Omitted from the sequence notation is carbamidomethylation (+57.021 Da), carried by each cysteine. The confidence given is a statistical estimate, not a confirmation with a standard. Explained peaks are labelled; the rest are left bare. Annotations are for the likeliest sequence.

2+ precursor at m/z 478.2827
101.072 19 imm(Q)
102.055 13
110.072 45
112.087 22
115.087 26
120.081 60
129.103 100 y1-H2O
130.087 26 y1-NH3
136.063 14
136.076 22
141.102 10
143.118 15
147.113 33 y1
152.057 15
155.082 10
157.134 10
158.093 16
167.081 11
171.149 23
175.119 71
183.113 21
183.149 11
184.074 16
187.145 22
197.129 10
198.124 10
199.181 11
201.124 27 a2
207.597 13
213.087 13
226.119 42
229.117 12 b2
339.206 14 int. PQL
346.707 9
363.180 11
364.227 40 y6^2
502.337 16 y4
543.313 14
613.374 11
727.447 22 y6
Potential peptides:
* IDPQLNKK (highly likely, 90%)
Modified residues: none | Monoisotopic mass: 954.5498 Da | Error: +1.1 ppm | Explained intensity: 34% | Bond coverage: 3 of 7 | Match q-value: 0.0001 | Protein: 60s ribosomal protein (NCU08344, Q7RW15) | Species: Neurospora crassa | Stretches of unproven order: I1-D2, P3-Q4, L5-K7

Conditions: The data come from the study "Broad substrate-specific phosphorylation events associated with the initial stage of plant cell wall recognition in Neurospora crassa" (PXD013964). Organism of origin: Neurospora crassa. Digestion enzyme: trypsin. Instrument | Q Exactive.